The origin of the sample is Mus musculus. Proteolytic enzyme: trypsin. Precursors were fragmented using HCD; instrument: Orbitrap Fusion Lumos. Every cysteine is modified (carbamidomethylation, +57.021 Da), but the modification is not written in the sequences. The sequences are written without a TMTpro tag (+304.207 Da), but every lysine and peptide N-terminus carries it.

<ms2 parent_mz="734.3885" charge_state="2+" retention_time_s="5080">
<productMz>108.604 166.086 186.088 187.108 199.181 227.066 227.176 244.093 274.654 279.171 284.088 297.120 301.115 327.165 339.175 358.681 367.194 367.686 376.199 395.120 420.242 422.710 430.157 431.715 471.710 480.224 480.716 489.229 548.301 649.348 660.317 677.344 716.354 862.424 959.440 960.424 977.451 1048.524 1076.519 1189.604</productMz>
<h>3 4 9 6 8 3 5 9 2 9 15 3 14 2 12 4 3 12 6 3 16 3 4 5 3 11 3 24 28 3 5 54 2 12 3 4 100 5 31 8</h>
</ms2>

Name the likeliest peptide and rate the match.
DQEGQDVLLF, firm, 99%

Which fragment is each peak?
166.086 -> y1 +F, 279.171 -> y2 +L, 1048.524 -> y9, 420.242 -> b1 +D, 548.301 -> b2 +Q, 677.344 -> b3 +E, 862.424 -> b5 +GQ, 977.451 -> b6 +D, 1076.519 -> b7 +V, 1189.604 -> b8 +L, 660.317 -> b3-NH3, 716.354 -> b4-H2O, 959.440 -> b6-H2O, 960.424 -> b6-NH3, 649.348 -> a3, 186.088 -> GQ internal, 199.181 -> LL-CO internal, 227.176 -> LL internal, 244.093 -> QD internal, 301.115 -> GQD internal, 430.157 -> EGQD internal

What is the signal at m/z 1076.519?
The annotation at m/z 1076.519 is b7, which stands for the first 7 residues (DQEGQDV), charge 1+.

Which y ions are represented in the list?
y1, y2 and y9.